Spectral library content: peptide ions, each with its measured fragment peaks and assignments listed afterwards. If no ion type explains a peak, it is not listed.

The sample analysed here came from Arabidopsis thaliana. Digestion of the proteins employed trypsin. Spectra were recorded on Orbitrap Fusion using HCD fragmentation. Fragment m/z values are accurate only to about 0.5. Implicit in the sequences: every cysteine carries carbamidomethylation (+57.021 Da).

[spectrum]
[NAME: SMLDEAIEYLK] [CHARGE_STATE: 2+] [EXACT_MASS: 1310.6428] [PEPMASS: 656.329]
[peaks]
- (135.96, 19) <imm. Y>
- (146.97, 17) <y1+>
- (190.98, 100) <a2+>
- (200.97, 10) <b2-H2O+>
- (219.01, 53) <b2+>
- (242.14, 9) <y2-H2O+>
- (243.08, 14) <y2-NH3+>
- (260.09, 14) <y2+>
- (314.09, 13) <b3-H2O+>
- (406.08, 16) <y3-NH3+>
- (423.15, 29) <y3+>
- (429.13, 30) <b4-H2O+>
- (534.15, 15) <y4-H2O+>
- (552.27, 42) <y4+>
- (558.15, 24) <b5-H2O+>
- (665.27, 16) <y5+>
- (719.32, 10) <y6-NH3+>
- (865.45, 26) <y7+>
- (980.49, 34) <y8+>
- (1093.52, 27) <y9+>
Probability correct: 99%

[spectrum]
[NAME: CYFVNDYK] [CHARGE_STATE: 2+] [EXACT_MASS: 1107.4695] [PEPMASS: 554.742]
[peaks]
- (129.06, 42) <y1-H2O+>
- (132.97, 41) <a1+>
- (136.07, 48) <imm. Y>
- (147.01, 40) <y1+>
- (296.00, 100) <a2+>
- (310.18, 74) <y2+>
- (471.25, 26) <b3+>
- (539.05, 26) <y4+>
- (785.33, 39) <y6+>
Probability correct: 95%

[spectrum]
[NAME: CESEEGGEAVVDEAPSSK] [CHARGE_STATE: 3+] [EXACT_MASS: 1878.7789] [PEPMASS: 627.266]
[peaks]
- (217.05, 7) <y2-NH3+>
- (234.07, 19) <y2+>
- (262.01, 7) <a2+>
- (289.98, 18) <b2+>
- (303.14, 8) <y3-H2O+>
- (321.11, 14) <y3+>
- (377.06, 10) <b3+>
- (400.16, 17) <y4-H2O+>
- (418.14, 100) <y4+>
- (489.18, 40) <y5+>
- (506.06, 12) <b4+>
- (617.10, 8) <b5-H2O+>
- (618.47, 39) <y6+>
- (635.22, 11) <b5+>
- (733.28, 65) <y7+>
- (734.32, 25) <y7+ 13C>
- (749.21, 13) <b7+>
- (832.36, 63) <y8+>
- (833.38, 27) <y8+ 13C>
- (860.28, 8) <y17++ or b8-H2O+>
- (878.24, 27) <b8+>
- (879.26, 7) <b8+ 13C>
Probability correct: 99%